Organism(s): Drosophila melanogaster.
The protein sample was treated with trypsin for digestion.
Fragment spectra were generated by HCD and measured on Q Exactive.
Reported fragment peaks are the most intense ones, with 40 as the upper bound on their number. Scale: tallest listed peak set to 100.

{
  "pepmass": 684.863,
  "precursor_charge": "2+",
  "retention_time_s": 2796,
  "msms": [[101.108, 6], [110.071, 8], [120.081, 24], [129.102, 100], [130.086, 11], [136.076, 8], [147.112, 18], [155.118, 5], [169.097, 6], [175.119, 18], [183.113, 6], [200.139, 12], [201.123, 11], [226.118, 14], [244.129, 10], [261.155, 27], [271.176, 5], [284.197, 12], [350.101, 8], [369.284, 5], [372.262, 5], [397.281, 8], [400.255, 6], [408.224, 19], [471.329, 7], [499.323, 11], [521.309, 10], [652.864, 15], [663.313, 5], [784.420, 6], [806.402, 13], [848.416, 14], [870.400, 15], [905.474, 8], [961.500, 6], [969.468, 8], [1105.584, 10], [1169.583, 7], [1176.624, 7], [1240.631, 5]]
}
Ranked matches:
* KASLVSM(ox)DIFNK - 0.99
Chemical formula: C60H101N15O19S | Explained intensity: 81% | Bonds covered: 8 of 11 | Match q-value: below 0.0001 | Protein match: FACT complex subunit spt16 (dre4, Q8IRG6) | Taxon: Drosophila melanogaster | Observed mass: 1367.711 Da | Order not fixed by the main ion series: S3-L4, S6-D8
Identified fragments:
101.108 a1
120.081 F immonium
129.102 y1-H2O
130.086 y1-NH3
147.112 y1
183.113 b2-NH3
200.139 b2
201.123 SL internal
244.129 y2-NH3
261.155 y2
350.101 SM(ox)D internal
372.262 a4
400.255 b4
408.224 y3
471.329 a5
499.323 b5
521.309 y4
652.864 precursor-CH4SO++
784.420 b8-CH4SO
806.402 y7-CH4SO
848.416 b8
870.400 y7
905.474 y8-CH4SO
961.500 b9
969.468 y8
1105.584 y10-CH4SO
1169.583 y10
1176.624 y11-CH4SO
1240.631 y11